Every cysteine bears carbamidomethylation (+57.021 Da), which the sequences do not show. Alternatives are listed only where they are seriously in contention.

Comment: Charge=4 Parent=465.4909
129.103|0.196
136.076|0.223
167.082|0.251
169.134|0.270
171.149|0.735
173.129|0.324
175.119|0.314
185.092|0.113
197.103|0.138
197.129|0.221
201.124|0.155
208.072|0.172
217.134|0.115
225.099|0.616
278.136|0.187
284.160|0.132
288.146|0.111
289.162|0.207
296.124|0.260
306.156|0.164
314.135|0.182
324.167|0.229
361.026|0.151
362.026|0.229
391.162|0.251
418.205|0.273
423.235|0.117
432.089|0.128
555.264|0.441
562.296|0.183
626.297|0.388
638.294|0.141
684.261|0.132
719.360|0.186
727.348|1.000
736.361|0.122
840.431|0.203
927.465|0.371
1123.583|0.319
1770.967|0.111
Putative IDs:
1. VVSHPSEPVSITAHENR	99%
Elemental formula: C79H127N25O27
Calculated monoisotopic mass: 1857.9333 Da
Error: +0.6 ppm
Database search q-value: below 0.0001
Taxon: Dicentrarchus labrax
Peaks accounted for: {"175.119": "y1", "289.162": "y2", "418.205": "y3", "555.264": "y4", "278.136": "y4²⁺", "626.297": "y5", "727.348": "y6", "840.431": "y7", "927.465": "y8", "1123.583": "y10", "562.296": "y10²⁺", "423.235": "b4", "736.361": "b7", "171.149": "a2", "167.082": "int PS-H2O", "169.134": "int PV-CO", "173.129": "int SI-CO", "185.092": "int PS", "197.103": "int SH-CO", "197.129": "int PV", "201.124": "int SI", "225.099": "int SH", "284.160": "int PVS", "296.124": "int PSE-H2O", "306.156": "int VSH-H2O", "314.135": "int PSE", "324.167": "int VSH"}

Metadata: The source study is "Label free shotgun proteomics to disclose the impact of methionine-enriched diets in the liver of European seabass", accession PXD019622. The analysed material came from Dicentrarchus labrax. Experimental condition: material: liver; time: 85 days of feeding. The proteins underwent trypsin digestion. Data were collected on Q Exactive.